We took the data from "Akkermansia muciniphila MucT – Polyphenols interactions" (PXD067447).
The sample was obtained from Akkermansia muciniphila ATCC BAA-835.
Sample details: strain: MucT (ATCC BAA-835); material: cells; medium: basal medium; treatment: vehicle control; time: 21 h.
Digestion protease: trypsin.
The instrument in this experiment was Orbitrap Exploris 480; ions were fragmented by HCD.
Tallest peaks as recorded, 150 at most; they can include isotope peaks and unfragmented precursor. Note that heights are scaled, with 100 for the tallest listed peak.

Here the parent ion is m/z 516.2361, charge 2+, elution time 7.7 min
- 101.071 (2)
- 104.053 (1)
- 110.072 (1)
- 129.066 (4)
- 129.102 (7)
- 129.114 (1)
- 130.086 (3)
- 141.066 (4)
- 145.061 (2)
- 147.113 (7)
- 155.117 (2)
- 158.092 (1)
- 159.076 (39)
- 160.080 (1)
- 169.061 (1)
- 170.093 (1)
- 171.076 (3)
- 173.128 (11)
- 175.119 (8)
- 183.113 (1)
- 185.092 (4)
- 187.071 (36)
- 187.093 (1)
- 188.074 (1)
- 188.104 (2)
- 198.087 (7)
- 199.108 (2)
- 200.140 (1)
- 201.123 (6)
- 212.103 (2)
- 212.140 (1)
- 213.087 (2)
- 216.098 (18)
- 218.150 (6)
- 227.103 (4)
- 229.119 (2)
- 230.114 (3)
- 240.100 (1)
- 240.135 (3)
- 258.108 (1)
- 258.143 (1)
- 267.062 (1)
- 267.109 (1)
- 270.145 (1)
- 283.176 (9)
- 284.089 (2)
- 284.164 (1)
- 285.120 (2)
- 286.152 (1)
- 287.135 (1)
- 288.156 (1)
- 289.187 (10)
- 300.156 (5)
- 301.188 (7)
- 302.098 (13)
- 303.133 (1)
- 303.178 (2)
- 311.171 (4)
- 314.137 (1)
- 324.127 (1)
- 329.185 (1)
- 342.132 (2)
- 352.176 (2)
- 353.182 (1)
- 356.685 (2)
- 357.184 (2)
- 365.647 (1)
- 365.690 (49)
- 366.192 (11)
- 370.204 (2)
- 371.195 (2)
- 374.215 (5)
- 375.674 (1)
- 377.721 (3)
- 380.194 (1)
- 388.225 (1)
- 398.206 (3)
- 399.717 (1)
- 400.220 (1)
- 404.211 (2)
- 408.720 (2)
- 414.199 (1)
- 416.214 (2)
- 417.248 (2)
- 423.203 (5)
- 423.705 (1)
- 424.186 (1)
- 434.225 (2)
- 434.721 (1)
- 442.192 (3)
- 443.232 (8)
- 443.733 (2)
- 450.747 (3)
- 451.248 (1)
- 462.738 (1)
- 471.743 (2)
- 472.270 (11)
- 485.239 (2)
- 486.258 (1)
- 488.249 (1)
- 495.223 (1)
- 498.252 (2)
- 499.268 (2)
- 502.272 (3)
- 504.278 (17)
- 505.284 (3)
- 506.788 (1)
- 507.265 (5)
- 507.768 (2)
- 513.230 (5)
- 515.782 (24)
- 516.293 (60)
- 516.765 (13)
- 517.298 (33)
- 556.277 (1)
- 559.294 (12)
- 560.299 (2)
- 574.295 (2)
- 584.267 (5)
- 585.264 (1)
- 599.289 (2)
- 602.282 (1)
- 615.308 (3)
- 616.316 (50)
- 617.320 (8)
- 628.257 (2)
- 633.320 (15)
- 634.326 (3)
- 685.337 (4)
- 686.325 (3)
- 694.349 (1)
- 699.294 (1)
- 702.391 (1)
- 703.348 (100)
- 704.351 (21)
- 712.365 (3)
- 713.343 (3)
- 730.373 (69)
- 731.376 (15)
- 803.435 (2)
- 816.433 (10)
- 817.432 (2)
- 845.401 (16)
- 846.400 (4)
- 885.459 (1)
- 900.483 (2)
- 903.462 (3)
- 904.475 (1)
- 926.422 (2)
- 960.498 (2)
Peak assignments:
- 147.113: y1 +K
- 218.150: y2 +A
- 289.187: y3 +A
- 417.248: y4 +Q
- 504.278: y5 +S
- 633.320: y6 +E
- 730.373: y7 +P
- 365.690: y7++
- 845.401: y8 +D
- 423.203: y8++
- 187.071: b2 +DA
- 302.098: b3 +D
- 129.102: y1-H2O
- 130.086: y1-NH3
- 200.140: y2-H2O
- 201.123: y2-NH3
- 615.308: y6-H2O
- 712.365: y7-H2O
- 713.343: y7-NH3
- 356.685: y7-H2O++
- 414.199: y8-H2O++
- 169.061: b2-H2O
- 284.089: b3-H2O
- 159.076: a2
- 185.092: DP-CO internal
- 188.104: SQ-CO internal
- 198.087: SQ-H2O internal
- 199.108: PE-CO internal
- 213.087: DP internal
- 216.098: SQ internal
- 227.103: PE internal
- 287.135: SQA internal
- 314.137: PES internal
- 342.132: DPE internal
- 442.192: PESQ internal
- 513.230: PESQA internal
- 584.267: PESQAA internal
- 101.071: imm Q
- 160.080: a2 isotope
- 188.074: b2 isotope
- 366.192: y7++ isotope
- 423.705: y8++ isotope
- 505.284: y5 isotope
- 634.326: y6 isotope
- 731.376: y7 isotope
- 846.400: y8 isotope
Suggested sequence: DADPESQAAK, very strong, 99%
Monoisotopic mass: 1030.4567 Da
Intensity explained: 43%
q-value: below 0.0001
Organism: Akkermansia muciniphila
Observed mass: 1030.458 Da
Residues whose order the peaks leave open: D1-A2